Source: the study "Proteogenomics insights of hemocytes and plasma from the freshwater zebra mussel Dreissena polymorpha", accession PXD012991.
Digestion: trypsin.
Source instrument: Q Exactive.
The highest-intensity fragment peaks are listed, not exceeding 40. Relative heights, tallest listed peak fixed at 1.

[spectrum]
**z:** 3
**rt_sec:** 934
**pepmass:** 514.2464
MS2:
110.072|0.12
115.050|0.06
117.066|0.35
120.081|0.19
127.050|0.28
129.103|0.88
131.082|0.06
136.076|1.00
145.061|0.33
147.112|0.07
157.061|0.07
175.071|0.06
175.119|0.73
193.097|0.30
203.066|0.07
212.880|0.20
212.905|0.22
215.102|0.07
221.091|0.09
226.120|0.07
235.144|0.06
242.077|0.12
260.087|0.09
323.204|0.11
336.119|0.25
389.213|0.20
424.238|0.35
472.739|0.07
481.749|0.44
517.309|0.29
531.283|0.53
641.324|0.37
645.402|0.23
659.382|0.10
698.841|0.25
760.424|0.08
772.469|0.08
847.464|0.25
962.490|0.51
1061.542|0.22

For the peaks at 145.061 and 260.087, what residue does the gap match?
The residue mass of aspartate (D) is 115.027, which matches the gap of 115.026.

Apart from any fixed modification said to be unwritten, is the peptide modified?
No, none.

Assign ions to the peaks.
y1 175.12
y3 389.21
y4 517.31
y5 645.40
y5^2+ 323.20
y6 760.42
y7 847.46
y7^2+ 424.24
y8 962.49
y8^2+ 481.75
y9^2+ 531.28
y11^2+ 641.32
y12^2+ 698.84
b2 145.06
b3 260.09
y8-H2O^2+ 472.74
b2-H2O 127.05
b3-H2O 242.08
a2 117.07
SD-CO internal 175.07
GY-CO internal 193.10
SD internal 203.07
VD internal 215.10
GY internal 221.09
DGY internal 336.12
immonium Y 136.08

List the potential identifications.
GSDGYVDSDKKVDR (secure)

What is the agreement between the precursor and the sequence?
The theoretical m/z is 514.2461, which gives an error of +0.6 ppm.